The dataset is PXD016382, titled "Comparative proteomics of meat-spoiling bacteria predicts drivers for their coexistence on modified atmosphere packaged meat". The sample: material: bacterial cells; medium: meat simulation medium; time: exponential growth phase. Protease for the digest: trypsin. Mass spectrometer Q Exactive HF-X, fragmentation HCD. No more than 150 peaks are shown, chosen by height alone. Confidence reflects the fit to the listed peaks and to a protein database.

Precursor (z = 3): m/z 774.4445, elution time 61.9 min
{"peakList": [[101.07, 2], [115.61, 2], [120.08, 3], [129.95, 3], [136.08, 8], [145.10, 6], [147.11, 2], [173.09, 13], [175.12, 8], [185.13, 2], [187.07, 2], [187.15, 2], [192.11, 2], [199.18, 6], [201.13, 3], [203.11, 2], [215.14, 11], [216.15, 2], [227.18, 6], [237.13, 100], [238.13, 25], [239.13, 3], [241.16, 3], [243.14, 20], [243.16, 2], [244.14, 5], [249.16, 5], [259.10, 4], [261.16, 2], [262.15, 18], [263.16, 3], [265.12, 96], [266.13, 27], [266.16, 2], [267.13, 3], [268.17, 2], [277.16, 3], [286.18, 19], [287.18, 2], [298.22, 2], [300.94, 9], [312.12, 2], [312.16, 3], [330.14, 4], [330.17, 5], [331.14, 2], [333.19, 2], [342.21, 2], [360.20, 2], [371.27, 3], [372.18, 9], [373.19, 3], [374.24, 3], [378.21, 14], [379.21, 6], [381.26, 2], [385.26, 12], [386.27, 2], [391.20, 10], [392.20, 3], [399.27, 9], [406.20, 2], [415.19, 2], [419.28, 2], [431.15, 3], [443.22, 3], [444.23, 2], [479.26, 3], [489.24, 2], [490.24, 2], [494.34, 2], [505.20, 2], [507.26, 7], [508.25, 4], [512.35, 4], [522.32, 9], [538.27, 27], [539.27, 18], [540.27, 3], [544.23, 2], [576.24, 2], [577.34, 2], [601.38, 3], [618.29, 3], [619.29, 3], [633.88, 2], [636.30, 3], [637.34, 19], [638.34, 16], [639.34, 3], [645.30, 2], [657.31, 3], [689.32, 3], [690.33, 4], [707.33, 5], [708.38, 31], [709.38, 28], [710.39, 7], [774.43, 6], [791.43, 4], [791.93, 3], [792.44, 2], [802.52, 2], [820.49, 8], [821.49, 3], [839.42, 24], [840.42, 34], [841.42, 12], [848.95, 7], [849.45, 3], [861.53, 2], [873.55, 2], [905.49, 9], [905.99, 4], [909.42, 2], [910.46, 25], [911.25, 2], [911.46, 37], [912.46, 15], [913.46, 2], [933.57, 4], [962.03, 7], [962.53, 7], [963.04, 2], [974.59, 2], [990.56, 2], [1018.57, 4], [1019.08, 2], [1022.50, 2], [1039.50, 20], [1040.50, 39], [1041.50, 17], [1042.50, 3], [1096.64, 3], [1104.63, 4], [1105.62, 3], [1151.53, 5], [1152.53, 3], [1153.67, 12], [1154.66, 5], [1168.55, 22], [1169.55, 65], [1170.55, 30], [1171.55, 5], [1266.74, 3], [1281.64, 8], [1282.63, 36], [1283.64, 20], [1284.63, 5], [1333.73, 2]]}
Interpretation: TALILLDGEEIGYLGQIHPLR
Conf.: 99%
Modifications: none | Elemental formula: C106H173N27O31 | Theoretical neutral mass: 2320.2791 Da | Precursor error: +14.0 ppm | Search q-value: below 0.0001 | Taxon: Carnobacterium divergens | Neutral mass: 2320.312 Da | Residues whose order the peaks leave open: T1-A2, G8-E10, G15-I17, P19-L20
Peak assignments: 840.42 [y15-NH3++], 286.18 [b3], 173.09 [b2], 385.26 [y3], 1153.67 [y10], 905.49 [y16++], 399.27 [b4], 522.32 [y4], 820.49 [y7], 136.08 [Imm-Y], 175.12 [y1], 962.03 [y17++], 848.95 [y15++], 962.53 [y17++ isotope], 145.10 [a2], 933.57 [y8], 905.99 [y16++ isotope], 791.43 [y14++], 1018.57 [y18++], 512.35 [b5], 849.45 [y15++ isotope], 791.93 [y14++ isotope], 371.27 [a4], 821.49 [y7 isotope], 1096.64 [y9], 1266.74 [y11], 494.34 [b5-H2O], 101.07 [Imm-Q], 287.18 [b3 isotope], 963.04 [y17++ 2nd isotope], 386.27 [y3 isotope], 268.17 [b3-H2O], 633.88 [y11++], 577.34 [y10++], 381.26 [b4-H2O], 792.44 [y14++ 2nd isotope]
Looks chimeric with: TYIEEAMAVFESR, 2+, precursor 773.38. Ions: 262.15 [y2], 265.12 [b2], 378.21 [b3], 391.20 [y3], 507.26 [b4], 538.27 [y4], 636.30 [b5], 637.34 [y5], 707.33 [b6], 708.38 [y6], 839.42 [y7], 909.42 [b8], 910.46 [y8], 1039.50 [y9], 1168.55 [y10], 1281.64 [y11]